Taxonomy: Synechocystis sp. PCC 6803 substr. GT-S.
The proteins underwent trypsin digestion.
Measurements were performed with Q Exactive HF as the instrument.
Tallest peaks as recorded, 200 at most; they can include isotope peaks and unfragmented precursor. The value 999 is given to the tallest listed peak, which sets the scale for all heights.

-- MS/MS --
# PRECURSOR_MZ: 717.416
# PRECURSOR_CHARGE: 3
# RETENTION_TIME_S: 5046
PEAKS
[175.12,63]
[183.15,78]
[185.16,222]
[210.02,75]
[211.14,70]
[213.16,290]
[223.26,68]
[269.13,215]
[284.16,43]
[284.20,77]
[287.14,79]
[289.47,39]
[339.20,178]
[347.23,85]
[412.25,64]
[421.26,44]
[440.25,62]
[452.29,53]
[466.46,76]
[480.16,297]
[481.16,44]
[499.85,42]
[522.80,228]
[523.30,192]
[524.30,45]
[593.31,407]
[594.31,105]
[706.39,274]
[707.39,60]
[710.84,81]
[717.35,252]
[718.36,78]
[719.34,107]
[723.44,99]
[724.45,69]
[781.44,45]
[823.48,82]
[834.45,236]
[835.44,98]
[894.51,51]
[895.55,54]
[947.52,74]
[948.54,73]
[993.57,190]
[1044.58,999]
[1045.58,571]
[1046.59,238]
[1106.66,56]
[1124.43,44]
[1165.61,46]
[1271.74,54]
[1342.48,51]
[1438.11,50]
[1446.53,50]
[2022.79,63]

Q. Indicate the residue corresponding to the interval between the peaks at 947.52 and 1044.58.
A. Gap: 97.06 | Match: proline (P) | Residue mass: 97.05

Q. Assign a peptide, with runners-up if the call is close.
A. VLAPVSGVVGNLPLQIGDFVR
ID confidence: confident, 99%

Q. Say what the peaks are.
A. y1 175.12 | int LP-CO 183.15 | a2 185.16 | int LP 211.14 | b2 213.16 | int PVS 284.16 | b3 284.20 | int PLQ 339.20 | int LQIG 412.25 | y3 421.26 | int PVSGV 440.25 | int LPLQ 452.29 | y9^2 522.80 | y9^2 isotope 523.30 | y5 593.31 | y5 isotope 594.31 | y6 706.39 | y6 isotope 707.39 | b8 723.44 | b8 isotope 724.45 | y7 834.45 | y7 isotope 835.44 | y8 947.52 | b11 993.57 | y9 1044.58 | y9 isotope 1045.58 | y9 2nd isotope 1046.59 | b12 1106.66

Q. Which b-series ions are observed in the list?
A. b2, b3, b8, b11 and b12.

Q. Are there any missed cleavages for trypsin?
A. The peptide contains none.